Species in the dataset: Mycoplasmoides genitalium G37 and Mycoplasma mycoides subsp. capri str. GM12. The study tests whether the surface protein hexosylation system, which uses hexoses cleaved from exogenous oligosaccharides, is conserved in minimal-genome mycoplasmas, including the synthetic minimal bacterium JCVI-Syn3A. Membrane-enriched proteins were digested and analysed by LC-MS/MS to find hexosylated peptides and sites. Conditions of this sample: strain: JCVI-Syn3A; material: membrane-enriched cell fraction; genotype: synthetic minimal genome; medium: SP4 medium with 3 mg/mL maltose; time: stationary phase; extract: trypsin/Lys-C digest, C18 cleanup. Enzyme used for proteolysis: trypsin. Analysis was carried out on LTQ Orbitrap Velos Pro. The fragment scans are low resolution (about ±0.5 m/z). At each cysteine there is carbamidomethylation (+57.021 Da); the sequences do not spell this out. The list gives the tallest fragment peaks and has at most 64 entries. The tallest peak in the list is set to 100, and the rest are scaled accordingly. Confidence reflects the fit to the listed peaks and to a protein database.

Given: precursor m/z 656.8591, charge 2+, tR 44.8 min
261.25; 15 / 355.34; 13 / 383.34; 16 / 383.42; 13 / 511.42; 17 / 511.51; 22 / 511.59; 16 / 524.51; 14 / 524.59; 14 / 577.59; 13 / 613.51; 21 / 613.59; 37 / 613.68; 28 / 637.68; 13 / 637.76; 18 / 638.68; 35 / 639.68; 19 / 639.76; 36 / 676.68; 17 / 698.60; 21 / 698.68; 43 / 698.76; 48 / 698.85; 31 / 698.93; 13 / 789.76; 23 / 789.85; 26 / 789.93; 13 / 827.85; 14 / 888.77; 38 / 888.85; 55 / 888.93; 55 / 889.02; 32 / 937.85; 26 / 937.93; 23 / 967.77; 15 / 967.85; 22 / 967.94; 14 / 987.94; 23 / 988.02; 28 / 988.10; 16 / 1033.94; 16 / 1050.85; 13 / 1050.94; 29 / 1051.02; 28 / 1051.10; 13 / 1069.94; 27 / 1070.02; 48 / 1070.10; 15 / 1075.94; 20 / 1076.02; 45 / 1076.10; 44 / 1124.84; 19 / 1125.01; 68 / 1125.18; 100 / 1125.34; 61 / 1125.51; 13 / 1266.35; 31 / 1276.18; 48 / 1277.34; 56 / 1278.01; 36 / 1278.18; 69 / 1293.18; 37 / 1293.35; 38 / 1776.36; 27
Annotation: 577.59 y5, 676.68 y6 +V, 789.85 y7 +I, 888.85 y8 +V, 988.02 y9 +V, 1125.01 y10 +H, 524.51 b5, 637.76 b6 +I
Proposed peptide: TSHVVIVVSDEK
Confidence in the match: probable
Competing matches: none
Modified residues: none
Error: +0.2 ppm
Bonds covered: 6 of 11
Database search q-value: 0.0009
Protein: Large ribosomal subunit protein uL22 (rplV, Q6MSN0)
Position in protein: 100-111
Neutral mass: 1311.704 Da